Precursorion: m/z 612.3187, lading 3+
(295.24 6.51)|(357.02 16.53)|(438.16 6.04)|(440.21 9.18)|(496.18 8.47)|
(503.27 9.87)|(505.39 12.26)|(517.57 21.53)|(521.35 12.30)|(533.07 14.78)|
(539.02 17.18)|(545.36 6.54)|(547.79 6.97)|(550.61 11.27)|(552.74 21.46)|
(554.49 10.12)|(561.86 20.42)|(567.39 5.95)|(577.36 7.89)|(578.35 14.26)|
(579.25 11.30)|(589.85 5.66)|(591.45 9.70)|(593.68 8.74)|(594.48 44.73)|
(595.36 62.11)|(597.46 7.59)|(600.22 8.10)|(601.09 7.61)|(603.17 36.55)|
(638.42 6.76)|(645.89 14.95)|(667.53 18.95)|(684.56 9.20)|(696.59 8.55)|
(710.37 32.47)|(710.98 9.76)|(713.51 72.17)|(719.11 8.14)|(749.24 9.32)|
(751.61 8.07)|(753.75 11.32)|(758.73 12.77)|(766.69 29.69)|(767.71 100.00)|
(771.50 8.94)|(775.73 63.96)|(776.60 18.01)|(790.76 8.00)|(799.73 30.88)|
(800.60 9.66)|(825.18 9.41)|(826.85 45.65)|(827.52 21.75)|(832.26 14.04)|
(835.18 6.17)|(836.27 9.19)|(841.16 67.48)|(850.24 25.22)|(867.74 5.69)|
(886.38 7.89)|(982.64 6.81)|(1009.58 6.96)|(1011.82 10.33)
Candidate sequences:
1. R[+10.0083]DGEVALFR[+10.0083]PEENFK[+8.0142] - 99%
Mods: a heavy SILAC label on R1, a heavy SILAC label on R9 and a heavy SILAC label on K15 | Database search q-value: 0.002 | From protein: Probable branched-chain-amino-acid aminotransferase (ilvE, P63512) | Residues: 78-92 | Protein's organism: Staphylococcus aureus | Measured neutral mass: 1833.934 Da | Stretches of unproven order: D2-G3, L7-R9, P10-E11
Labelled peaks: b13(2+) at 767.71, b14(2+) at 841.16, b12(2+) at 710.37, b11(2+) at 645.89, b9(2+) at 533.07, y12(2+) at 749.24, y11(2+) at 684.56, y6 at 771.50, b6 at 638.42, y4 at 545.36, y14(2+) at 835.18, b5 at 567.39

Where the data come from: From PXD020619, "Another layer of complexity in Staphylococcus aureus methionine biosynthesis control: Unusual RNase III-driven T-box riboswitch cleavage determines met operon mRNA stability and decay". The sample was prepared from Staphylococcus aureus subsp. aureus str. Newman. The proteins had been digested by trypsin. The technique used to fragment the peptides was CID. Fragment tolerance: 0.5 m/z.